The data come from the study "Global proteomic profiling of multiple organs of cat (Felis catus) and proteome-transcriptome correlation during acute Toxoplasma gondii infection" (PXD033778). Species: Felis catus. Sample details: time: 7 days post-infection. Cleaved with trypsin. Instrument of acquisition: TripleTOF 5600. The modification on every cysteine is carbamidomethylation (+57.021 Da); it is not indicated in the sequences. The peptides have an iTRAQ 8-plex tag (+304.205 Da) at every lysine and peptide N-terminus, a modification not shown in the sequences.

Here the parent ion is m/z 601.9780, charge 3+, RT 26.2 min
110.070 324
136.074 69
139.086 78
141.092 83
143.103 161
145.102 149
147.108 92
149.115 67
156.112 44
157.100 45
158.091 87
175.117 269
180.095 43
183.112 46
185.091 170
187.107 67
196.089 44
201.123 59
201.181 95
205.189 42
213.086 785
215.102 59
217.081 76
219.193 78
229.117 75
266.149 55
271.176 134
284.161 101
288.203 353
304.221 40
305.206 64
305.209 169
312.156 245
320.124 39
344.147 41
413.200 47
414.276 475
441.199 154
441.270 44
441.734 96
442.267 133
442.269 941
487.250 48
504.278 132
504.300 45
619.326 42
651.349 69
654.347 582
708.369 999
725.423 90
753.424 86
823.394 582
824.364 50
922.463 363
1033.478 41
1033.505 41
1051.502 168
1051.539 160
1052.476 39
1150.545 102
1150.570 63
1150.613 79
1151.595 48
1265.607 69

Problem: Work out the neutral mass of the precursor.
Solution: First m/z − 1.00728, then × 3: 1802.912 Da.

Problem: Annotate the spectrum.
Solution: 175.117 -> y1 +R | 288.203 -> y2 +L | 504.278 -> y4 +SE | 651.349 -> y5 +F | 708.369 -> y6 +G | 823.394 -> y7 +D | 922.463 -> y8 +V | 1051.502 -> y9 +E | 1150.570 -> y10 +V | 1265.607 -> y11 +D | 442.269 -> b1 +H | 654.347 -> b3 +PD | 753.424 -> b4 +V | 441.734 -> b5²⁺ +E | 158.091 -> y1-NH3 | 271.176 -> y2-NH3 | 487.250 -> y4-NH3 | 1033.505 -> y9-H2O | 414.276 -> a1 | 725.423 -> a4 | 185.091 -> internal PD-CO | 187.107 -> internal DV-CO | 201.123 -> internal VE-CO | 213.086 -> internal PD | 215.102 -> internal DV | 217.081 -> internal SE | 229.117 -> internal VE | 312.156 -> internal PDV | 320.124 -> internal DGF | 344.147 -> internal DVE | 441.199 -> internal PDVE | 110.070 -> immonium H

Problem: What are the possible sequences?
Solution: HPDVEVDGFSELR (prob. 99%)

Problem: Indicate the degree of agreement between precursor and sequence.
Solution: The expected m/z is 601.9775, making the error +0.9 ppm.